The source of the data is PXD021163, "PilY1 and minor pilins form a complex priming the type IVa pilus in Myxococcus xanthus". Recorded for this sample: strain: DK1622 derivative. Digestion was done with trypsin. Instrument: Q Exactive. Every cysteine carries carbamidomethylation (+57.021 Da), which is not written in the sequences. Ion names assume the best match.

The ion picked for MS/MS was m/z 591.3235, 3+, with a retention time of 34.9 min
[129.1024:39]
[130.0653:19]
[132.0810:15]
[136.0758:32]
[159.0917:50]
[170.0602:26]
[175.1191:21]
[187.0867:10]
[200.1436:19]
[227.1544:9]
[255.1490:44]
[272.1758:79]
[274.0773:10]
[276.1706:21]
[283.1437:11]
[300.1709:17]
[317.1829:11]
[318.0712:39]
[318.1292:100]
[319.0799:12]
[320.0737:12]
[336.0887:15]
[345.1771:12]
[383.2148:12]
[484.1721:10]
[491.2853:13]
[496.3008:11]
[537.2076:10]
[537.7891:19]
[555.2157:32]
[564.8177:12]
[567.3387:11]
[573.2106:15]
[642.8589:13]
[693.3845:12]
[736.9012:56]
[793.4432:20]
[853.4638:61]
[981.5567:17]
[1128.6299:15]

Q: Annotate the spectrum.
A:
175.1191 → y1
383.2148 → y3
496.3008 → y4
567.3387 → y5
853.4638 → y9
981.5567 → y10
491.2853 → y10(2+)
1128.6299 → y11
564.8177 → y11(2+)
642.8589 → y13(2+)
693.3845 → y14(2+)
736.9012 → y15(2+)
793.4432 → y16(2+)
300.1709 → b2
272.1758 → a2
276.1706 → int(FK)
345.1771 → int(STGV)
159.0917 → W immonium

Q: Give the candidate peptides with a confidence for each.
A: WLSTGVFKGGTAALAHR, 99%

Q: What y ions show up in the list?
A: y1, y3, y4, y5, y9, y10, y11, y13, y14, y15 and y16.

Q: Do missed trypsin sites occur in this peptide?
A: Number missed: 1, directly after K8.